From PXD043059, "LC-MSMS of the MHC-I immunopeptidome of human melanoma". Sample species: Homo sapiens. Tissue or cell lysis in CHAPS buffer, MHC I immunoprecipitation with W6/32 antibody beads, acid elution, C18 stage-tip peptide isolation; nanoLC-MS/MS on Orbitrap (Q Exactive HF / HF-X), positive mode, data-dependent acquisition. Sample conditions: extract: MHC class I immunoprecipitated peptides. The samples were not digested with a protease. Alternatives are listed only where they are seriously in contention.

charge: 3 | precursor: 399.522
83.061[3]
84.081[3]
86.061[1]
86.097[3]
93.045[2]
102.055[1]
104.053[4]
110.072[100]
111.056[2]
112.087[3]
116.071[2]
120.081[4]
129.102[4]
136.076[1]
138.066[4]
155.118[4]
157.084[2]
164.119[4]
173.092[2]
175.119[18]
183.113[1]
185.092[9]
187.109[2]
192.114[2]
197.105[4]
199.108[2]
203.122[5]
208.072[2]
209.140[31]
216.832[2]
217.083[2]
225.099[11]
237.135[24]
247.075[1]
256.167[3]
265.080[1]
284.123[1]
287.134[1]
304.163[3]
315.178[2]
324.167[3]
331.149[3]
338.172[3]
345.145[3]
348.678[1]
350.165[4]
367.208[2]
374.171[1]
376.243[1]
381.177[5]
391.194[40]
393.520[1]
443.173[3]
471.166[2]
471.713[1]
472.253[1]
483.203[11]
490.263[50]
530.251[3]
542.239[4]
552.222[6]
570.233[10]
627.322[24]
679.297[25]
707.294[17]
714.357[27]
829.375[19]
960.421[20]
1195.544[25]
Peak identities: y1 +R 175.119; y2 +E 304.163; y3 +S 391.194; y4 +V 490.263; y5 +H 627.322; y6 +S 714.357; y7 +D 829.375; y8 +M 960.421; y9++ +V 530.251; b2 +HV 237.135; b4 +MD 483.203; b5 +S 570.233; b6 +H 707.294; y2-NH3 287.134; y3-NH3 374.171; y4-H2O 472.253; y6-H2O++ 348.678; y8-H2O++ 471.713; b3-H2O 350.165; b5-H2O 552.222; b6-H2O++ 345.145; a2 209.140; a5 542.239; a6 679.297; precursor-H2O+++ 393.520; internal VS 187.109; internal SH-CO 197.105; internal SE 217.083; internal SH 225.099; internal MD 247.075; internal SHV 324.167; internal MDSH 471.166; Imm-E 102.055; Imm-M 104.053; Imm-H 110.072; Imm-R-NH3 112.087
Top candidate: HVMDSHVSER
Reliability: 99%
PTMs: none | Chemical formula: C48H77N17O17S | Explained intensity: 81% | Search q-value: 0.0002 | Protein: Pleckstrin homology domain-containing family G member 3 (PLEKHG3, A1L390) | Location: 912-921 | Order not shown by the fragments: none